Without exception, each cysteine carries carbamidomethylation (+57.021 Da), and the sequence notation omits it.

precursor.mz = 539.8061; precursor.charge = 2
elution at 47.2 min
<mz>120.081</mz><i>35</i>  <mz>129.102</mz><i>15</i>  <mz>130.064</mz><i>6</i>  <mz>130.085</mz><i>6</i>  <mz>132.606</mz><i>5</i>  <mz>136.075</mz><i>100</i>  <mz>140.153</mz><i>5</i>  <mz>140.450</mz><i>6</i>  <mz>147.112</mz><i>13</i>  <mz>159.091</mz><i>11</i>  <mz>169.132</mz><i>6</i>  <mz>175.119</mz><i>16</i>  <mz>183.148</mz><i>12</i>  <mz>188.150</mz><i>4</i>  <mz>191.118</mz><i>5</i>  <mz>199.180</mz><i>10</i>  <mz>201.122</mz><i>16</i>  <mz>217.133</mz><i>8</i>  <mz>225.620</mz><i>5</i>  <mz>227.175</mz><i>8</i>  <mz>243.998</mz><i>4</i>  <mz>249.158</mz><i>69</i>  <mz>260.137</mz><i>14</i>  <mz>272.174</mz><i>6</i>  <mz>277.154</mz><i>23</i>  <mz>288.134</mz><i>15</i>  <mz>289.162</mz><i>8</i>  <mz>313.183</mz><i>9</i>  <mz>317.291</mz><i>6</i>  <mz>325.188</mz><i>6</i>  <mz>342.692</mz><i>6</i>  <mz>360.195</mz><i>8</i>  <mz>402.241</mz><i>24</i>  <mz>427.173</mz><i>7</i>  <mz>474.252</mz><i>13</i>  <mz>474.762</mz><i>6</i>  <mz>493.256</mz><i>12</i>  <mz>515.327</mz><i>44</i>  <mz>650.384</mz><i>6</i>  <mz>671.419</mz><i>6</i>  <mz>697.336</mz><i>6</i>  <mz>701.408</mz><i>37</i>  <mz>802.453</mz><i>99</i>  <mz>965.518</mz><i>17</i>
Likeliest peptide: LYTWLINR [high]
Chemical formula: C52H79N13O12
Monoisotopic mass: 1077.5971 Da
Bonds covered: 7 of 7
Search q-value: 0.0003
From protein: Protein pad-1 (pad-1, Q9XW10)
Position in protein: 294-301
Protein's organism: Caenorhabditis elegans
Residues the ladder does not order: none
What each peak is:
136.08	imm Y
159.09	imm W
175.12	y1
199.18	int(LI-CO)
227.18	int(LI)
249.16	a2
260.14	int(TW-CO)
277.15	b2
288.13	int(TW)
289.16	y2
342.69	y5-NH3++
360.20	b3-H2O
402.24	y3
474.25	y7-H2O++
515.33	y4
701.41	y5
802.45	y6
965.52	y7

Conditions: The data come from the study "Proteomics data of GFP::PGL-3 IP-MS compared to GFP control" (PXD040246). The origin of the sample is Caenorhabditis elegans. Sample conditions: material: embryos; treatment: heat stress (26 °C); extract: GFP-Trap immunoprecipitation. enzyme=trypsin. Spectra were recorded on Orbitrap Exploris 480 using HCD fragmentation.